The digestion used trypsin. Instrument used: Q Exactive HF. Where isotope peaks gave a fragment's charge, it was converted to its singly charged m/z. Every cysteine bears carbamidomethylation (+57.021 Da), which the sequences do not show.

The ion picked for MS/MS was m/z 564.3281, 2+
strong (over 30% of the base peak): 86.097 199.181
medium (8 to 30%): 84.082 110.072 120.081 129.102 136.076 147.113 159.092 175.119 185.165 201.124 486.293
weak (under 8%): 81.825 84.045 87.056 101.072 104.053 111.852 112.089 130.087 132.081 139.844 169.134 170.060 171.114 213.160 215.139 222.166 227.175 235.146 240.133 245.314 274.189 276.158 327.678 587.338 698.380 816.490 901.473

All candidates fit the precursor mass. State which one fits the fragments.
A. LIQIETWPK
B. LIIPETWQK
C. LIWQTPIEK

Choose C, LIWQTPIEK. A count of matched b and y ions gives 3 for A, 3 for B and 6 for C.

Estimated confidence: 0.95
Peak labels: 147.113 [y1]; 276.158 [y2]; 486.293 [y4]; 587.338 [y5]; 901.473 [y7]; 227.175 [b2]; 129.102 [y1-H2O]; 130.087 [y1-NH3]; 698.380 [y6-NH3]; 199.181 [a2]; 84.045 [Imm-E-H2O]; 84.082 [Imm-K-NH3]; 86.097 [Imm-L/I]; 101.072 [Imm-Q]; 159.092 [Imm-W]